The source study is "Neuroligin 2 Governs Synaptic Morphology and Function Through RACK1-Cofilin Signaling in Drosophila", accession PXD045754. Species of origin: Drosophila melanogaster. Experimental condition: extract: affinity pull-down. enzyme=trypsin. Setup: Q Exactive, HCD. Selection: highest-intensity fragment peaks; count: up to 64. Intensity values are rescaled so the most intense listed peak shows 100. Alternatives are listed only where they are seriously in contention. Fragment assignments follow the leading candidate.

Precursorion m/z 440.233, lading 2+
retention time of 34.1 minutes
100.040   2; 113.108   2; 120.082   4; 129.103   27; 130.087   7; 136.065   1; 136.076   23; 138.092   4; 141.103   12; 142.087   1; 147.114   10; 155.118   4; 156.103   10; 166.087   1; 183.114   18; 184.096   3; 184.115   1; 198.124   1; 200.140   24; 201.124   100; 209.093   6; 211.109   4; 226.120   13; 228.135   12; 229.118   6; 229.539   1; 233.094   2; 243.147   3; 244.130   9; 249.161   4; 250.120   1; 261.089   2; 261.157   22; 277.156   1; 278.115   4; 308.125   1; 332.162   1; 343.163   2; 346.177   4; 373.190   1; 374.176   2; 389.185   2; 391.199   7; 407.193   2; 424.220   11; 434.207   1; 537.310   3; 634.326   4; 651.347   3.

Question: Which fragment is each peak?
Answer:
201.124 → a2
129.103 → y1-H2O
200.140 → int. LN-CO
136.076 → immonium Y
261.157 → y2
228.135 → int. LN
424.220 → y3
147.114 → y1
244.130 → y2-NH3
130.087 → y1-NH3
391.199 → int. NLY
229.118 → b2
249.161 → int. LY-CO
278.115 → int. YN
211.109 → b2-H2O
634.326 → y5-NH3
537.310 → y4
651.347 → y5
243.147 → y2-H2O
407.193 → y3-NH3
343.163 → b3
277.156 → int. LY
250.120 → int. YN-CO

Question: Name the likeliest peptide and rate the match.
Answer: DLNLYNK, high

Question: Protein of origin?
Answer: Larval serum protein 1 beta chain (Lsp1beta, P11996), residues 277 to 283.

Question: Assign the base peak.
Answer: The peak at m/z 201.124 is assigned to a2, which represents the first 2 residues (DL), charge 1+, minus CO.

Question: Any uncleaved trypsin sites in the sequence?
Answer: Count: 0.

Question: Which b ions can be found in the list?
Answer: b2 and b3.